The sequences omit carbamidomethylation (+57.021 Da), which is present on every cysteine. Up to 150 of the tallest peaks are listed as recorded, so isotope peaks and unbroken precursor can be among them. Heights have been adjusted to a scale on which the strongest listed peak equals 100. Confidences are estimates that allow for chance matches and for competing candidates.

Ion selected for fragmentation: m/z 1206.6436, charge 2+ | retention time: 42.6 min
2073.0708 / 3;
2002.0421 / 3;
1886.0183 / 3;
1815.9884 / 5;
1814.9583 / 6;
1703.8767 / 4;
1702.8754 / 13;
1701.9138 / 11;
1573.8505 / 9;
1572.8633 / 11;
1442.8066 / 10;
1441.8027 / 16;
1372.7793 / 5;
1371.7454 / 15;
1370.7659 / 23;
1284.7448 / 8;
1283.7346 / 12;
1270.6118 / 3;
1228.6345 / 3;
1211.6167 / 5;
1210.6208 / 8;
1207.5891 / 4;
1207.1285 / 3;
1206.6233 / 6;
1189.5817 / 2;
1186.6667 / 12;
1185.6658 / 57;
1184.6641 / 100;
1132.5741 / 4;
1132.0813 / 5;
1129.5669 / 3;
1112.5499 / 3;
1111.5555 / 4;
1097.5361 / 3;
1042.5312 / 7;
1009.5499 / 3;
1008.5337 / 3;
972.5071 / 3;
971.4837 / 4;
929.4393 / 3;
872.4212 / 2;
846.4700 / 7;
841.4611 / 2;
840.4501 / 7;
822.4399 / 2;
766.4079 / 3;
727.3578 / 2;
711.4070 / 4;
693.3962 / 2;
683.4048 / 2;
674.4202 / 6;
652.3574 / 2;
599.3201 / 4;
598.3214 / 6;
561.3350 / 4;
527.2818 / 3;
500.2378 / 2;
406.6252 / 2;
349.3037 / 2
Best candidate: GIGLADALEMASVPQLGDITTAIR
Probability: 90%
Close rivals: nothing close
Modified residues: none
Theoretical neutral mass: 2411.2730 Da
Precursor error: -0.2 ppm
Explained intensity: 76%
Bond coverage: 11 of 23
Neutral mass: 2411.273 Da
Cleavage: one end was not made by the enzyme
Order taken from the database: G1-D6, P14-L16, G17-D18, T20-R24
Interpreted peaks: 561.34: y5, 674.42: y6, 846.47: y8, 1184.66: y11, 1283.73: y12, 1370.77: y13, 1441.80: y14, 1572.86: y15, 1701.91: y16, 1814.96: y17, 1886.02: y18, 527.28: b6, 598.32: b7, 711.41: b8, 840.45: b9, 971.48: b10, 1042.53: b11, 1129.57: b12, 1228.63: b13, 693.40: b8-H2O, 822.44: b9-H2O, 1111.56: b12-H2O, 1210.62: b13-H2O, 599.32: b7 M+1, 841.46: b9 M+1, 1112.55: b12-H2O M+1, 1185.67: y11 M+1, 1186.67: y11 M+2, 1211.62: b13-H2O M+1, 1284.74: y12 M+1, 1442.81: y14 M+1

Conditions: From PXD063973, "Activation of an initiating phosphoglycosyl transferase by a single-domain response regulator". Derived from Myxococcus xanthus DK 1622. The proteins were cleaved with trypsin. Fragmentation: HCD; instrument: Orbitrap Exploris 480.